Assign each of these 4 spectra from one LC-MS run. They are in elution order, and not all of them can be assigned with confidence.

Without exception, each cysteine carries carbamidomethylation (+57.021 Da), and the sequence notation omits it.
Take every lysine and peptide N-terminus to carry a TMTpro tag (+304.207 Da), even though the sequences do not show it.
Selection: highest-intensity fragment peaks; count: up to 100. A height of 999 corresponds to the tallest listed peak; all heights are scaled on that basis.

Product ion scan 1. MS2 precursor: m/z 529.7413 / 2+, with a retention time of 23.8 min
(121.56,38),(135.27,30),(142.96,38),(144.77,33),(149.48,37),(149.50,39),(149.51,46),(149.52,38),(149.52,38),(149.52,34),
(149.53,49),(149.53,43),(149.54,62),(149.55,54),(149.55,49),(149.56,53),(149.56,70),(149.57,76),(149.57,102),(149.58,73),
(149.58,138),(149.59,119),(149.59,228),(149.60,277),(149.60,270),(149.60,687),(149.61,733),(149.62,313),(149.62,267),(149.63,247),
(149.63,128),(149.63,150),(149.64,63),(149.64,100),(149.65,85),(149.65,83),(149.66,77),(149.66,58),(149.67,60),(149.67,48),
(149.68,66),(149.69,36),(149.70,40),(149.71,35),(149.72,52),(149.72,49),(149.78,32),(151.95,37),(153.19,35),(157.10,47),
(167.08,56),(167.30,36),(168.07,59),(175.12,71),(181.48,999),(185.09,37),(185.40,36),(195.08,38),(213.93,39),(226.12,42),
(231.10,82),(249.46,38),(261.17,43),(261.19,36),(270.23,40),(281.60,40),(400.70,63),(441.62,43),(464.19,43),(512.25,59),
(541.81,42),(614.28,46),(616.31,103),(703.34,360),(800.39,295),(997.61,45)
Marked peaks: none made
Peptide matches: no confident match

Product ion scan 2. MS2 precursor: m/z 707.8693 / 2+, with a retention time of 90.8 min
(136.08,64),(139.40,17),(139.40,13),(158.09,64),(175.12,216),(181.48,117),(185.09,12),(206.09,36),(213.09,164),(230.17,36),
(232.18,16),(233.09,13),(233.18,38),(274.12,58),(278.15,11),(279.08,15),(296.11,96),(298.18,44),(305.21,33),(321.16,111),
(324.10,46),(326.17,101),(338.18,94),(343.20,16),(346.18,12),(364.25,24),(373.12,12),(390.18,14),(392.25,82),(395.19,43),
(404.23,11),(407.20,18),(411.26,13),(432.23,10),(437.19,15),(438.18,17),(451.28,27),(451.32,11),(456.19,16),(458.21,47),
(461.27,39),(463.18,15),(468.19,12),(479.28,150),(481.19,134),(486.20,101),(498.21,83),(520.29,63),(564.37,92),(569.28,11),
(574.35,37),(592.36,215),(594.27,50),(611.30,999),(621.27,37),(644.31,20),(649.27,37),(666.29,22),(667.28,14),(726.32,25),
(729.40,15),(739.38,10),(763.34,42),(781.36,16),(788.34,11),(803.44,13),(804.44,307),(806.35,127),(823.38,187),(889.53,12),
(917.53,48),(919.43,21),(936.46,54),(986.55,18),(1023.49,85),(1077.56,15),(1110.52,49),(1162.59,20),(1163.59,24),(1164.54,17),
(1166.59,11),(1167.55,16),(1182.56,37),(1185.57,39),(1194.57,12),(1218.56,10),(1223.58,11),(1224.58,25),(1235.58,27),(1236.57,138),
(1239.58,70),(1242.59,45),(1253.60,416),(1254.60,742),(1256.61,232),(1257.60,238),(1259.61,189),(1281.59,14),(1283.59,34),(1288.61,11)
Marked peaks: none made
Peptide matches: unknown

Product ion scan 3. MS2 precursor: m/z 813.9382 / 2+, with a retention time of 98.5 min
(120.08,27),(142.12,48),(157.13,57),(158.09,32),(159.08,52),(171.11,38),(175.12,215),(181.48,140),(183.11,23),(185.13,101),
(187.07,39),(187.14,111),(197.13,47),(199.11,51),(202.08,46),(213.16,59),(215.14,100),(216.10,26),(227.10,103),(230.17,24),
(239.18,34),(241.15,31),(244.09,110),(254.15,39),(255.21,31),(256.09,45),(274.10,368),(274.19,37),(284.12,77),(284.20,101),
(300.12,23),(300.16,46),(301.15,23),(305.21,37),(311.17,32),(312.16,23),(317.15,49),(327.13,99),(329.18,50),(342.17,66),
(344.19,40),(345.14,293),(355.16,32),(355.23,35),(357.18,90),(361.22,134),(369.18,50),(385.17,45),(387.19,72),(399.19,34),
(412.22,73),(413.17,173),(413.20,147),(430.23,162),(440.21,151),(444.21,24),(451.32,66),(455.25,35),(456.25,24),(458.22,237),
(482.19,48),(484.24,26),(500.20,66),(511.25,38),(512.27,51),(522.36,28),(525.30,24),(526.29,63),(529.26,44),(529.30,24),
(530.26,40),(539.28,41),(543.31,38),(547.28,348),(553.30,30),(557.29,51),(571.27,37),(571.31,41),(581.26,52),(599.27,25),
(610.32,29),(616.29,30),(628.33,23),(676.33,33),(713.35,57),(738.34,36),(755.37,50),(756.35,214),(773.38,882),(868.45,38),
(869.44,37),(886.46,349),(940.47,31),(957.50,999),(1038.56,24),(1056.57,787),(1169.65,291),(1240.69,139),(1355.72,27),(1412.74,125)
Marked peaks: none made
Peptide matches: unidentified

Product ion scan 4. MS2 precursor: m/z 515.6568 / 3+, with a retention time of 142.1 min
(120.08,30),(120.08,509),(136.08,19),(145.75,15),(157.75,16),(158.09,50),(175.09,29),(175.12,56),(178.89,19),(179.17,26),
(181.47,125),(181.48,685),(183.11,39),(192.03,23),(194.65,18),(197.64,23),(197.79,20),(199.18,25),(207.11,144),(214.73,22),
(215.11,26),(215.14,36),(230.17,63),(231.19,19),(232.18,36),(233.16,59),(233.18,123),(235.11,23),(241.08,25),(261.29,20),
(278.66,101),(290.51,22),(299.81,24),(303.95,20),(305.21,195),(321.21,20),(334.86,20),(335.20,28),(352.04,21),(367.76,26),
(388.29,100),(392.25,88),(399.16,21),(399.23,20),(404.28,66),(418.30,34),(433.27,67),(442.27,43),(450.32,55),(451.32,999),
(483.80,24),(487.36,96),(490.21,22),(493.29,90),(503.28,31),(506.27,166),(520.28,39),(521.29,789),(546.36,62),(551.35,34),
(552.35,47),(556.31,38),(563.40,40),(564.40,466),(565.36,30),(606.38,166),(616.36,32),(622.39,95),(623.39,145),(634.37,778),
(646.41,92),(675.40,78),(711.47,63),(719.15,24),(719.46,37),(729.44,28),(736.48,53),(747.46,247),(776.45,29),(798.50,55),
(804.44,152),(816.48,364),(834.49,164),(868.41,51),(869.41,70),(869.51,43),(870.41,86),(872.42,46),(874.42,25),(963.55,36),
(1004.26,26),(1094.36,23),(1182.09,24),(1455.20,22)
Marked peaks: F immonium = 120.08, int SF-CO = 207.11, int SF = 235.11, whole tag = 305.21, b1 = 392.25, y1 = 451.32, a2 = 493.29, b2-H2O = 503.28, b2 = 521.29, y2 = 564.40, a3 = 606.38, b3-H2O = 616.36, b3 = 634.37, y3 = 711.47, a4 = 719.46, b4-H2O = 729.44, b4 = 747.46, y4 = 798.50, b5-H2O = 816.48, b5 = 834.49, b6-H2O = 963.55
Peptide matches:
- SELLSFIK	0.98
Chemical formula: C60[13C]14H123N11[15N]4O19; Intensity explained: 57%

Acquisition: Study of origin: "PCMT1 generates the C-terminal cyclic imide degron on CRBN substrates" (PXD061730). Organisms in this study: Homo sapiens and Mus musculus. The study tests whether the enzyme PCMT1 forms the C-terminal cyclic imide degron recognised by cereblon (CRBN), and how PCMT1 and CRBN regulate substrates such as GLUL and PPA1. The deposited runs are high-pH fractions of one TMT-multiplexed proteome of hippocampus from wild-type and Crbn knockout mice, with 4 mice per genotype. Sample details: run type: fraction series; material: hippocampus; tmt channels: wild type and Crbn knockout mice (4 each); fraction: 7. Proteolysis: trypsin. For these measurements the instrument was Orbitrap Eclipse and fragmentation was done by HCD.